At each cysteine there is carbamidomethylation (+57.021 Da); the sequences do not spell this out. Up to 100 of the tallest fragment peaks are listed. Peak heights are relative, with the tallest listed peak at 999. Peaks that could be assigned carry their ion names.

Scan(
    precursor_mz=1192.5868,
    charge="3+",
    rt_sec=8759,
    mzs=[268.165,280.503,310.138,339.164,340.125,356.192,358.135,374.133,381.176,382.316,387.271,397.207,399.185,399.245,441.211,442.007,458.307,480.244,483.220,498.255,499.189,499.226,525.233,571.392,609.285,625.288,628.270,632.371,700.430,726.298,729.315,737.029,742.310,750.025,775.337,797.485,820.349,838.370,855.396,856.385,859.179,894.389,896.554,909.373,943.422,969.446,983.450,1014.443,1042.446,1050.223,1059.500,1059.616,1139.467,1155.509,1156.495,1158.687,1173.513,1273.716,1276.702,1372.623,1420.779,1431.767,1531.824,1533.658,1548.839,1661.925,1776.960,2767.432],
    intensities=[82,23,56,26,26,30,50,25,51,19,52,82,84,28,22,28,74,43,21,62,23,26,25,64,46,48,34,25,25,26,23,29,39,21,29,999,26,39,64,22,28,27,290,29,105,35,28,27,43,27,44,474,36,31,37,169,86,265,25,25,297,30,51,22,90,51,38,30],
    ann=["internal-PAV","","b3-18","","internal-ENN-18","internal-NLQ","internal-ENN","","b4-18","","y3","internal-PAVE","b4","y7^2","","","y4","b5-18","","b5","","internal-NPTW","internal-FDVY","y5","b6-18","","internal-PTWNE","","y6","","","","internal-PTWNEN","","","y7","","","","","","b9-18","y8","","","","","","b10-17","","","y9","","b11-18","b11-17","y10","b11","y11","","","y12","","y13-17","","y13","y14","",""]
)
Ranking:
* ETPAVENNGFNPTWNENLQFDVYVPELALVR 0.99
Modifications: none
Molecular formula: C162H239N41O51
Calculated mass: 3574.7369 Da
Precursor mass error: +0.5 ppm
Intensity explained: 78%
Backbone bonds with an ion: 15 of 30
From protein: Phosphoinositide phospholipase C (PLCD1, A0A671YCM3)
Position in protein: 687-717
Organism: Sparus aurata
Observed mass: 3574.739 Da

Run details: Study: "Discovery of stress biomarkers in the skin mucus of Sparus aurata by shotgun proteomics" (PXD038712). The sample is from Sparus aurata. Recorded for this sample: material: skin mucus; treatment: hypoxia. Proteolysis was carried out with trypsin. The instrument was Q Exactive.